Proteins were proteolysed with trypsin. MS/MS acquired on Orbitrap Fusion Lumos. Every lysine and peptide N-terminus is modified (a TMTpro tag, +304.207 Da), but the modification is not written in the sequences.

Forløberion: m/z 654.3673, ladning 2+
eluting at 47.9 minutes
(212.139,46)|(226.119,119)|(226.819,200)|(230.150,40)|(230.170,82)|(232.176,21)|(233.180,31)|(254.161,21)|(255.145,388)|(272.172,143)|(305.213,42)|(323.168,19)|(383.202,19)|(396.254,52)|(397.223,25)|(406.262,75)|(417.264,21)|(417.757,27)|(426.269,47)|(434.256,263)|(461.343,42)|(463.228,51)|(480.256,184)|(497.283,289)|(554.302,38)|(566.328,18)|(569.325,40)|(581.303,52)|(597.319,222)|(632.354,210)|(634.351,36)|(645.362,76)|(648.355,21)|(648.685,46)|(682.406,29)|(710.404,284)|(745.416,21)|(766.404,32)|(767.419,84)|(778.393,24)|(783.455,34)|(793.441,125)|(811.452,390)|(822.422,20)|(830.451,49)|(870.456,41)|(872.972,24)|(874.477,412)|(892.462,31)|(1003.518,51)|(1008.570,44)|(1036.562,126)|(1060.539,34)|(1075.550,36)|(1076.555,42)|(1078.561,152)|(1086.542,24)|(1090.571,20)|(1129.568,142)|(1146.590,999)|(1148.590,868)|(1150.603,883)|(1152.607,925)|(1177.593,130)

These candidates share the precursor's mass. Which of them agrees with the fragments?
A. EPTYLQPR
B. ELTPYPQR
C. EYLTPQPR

C, EYLTPQPR. Count the b and y ions that match: 5 for A, 2 for B and 8 for C.

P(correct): 0.95
Fragment matches: 254.161 -> y2-H2O; 255.145 -> y2-NH3; 272.172 -> y2; 305.213 -> whole tag; 383.202 -> y3-NH3; 406.262 -> a1; 434.256 -> b1; 480.256 -> y4-NH3; 497.283 -> y4; 569.325 -> a2; 581.303 -> y5-NH3; 597.319 -> b2; 645.362 -> parent-H2O^2; 682.406 -> a3; 710.404 -> b3; 783.455 -> a4; 793.441 -> b4-H2O; 811.452 -> b4; 874.477 -> y7; 1008.570 -> a6; 1036.562 -> b6